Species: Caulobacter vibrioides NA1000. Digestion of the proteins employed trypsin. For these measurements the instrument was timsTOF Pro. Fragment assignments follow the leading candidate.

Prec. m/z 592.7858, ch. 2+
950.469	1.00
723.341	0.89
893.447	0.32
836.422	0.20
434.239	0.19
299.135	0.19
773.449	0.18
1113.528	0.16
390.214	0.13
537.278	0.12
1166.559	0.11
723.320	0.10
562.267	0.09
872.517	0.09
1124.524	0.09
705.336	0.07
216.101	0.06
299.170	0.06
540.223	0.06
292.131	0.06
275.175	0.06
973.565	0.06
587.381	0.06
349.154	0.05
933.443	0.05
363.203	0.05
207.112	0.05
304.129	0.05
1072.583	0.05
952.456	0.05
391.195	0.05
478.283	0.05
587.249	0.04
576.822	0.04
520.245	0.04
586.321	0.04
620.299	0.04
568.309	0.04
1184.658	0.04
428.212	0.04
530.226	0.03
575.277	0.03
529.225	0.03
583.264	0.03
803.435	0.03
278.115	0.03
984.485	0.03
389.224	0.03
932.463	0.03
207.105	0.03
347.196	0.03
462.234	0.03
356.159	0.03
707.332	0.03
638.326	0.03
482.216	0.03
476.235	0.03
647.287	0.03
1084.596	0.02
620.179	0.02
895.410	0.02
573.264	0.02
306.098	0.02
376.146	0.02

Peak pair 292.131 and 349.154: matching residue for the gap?
The match is glycine (G): gap 57.023, residue mass 57.021.

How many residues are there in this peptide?
It contains 11 residues.

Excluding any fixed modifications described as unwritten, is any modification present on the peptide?
No reportable modification.

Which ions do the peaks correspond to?
390.21 y3, 537.28 y4, 723.34 y6, 836.42 y7, 893.45 y8, 950.47 y9, 1113.53 y10, 292.13 b3, 349.15 b4, 462.23 b5, 520.25 y4-NH3, 705.34 y6-H2O, 932.46 y9-H2O, 933.44 y9-NH3, 573.26 b6-H2O, 207.11 a2, 434.24 a5, 278.12 internal YGG, 391.20 internal YGGL

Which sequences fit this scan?
AYGGLEGFTNR
ID confidence: near certain
Close rivals: nothing close

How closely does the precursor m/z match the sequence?
Calculated m/z 592.7884 implies an error of -4.3 ppm.

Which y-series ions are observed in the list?
y3, y4, y6, y7, y8, y9 and y10.

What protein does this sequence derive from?
Penicillin-binding protein (CCNA_02190, A0A0H3CA22), residues 484 to 494.